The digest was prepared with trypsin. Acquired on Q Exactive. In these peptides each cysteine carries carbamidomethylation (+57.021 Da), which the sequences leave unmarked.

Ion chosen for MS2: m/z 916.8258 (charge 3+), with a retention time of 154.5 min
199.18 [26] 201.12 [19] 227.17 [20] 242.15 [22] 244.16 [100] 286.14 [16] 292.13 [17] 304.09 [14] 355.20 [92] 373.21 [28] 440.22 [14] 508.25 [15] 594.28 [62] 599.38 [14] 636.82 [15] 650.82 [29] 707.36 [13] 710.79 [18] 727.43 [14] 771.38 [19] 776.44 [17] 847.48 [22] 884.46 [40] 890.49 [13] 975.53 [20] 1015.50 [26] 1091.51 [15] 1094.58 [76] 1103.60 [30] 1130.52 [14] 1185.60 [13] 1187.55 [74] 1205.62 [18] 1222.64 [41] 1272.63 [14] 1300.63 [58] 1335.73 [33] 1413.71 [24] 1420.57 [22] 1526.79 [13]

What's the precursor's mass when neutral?
2747.456 Da, found by subtracting 1.00728 from the m/z and multiplying the difference by 3.

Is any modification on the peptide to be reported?
Negative.

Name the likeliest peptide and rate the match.
DPARYPALMDGLLLQGFYQLLEPK
Reliability: good, 90%

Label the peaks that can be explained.
199.18 is int. LL-CO, 227.17 is int. LL, 242.15 is int. LQ, 244.16 is y2, 286.14 is int. DGL, 292.13 is int. YQ, 304.09 is int. MDG, 355.20 is y3-H2O, 373.21 is y3, 440.22 is b4, 508.25 is b9²⁺, 594.28 is b11²⁺, 599.38 is y5, 650.82 is b12²⁺, 707.36 is b13²⁺, 727.43 is y6, 771.38 is b7, 884.46 is b8, 890.49 is y7, 1015.50 is b9, 1094.58 is y9, 1130.52 is b10, 1187.55 is b11, 1205.62 is y10-NH3, 1222.64 is y10, 1272.63 is a12, 1300.63 is b12, 1335.73 is y11, 1413.71 is b13, 1526.79 is b14

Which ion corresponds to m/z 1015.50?
The peak at m/z 1015.50 is the ion b9, which here means the first 9 residues (DPARYPALM), charge 1+.

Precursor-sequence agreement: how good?
Referenced to the computed m/z of 916.8192, the error is +7.2 ppm.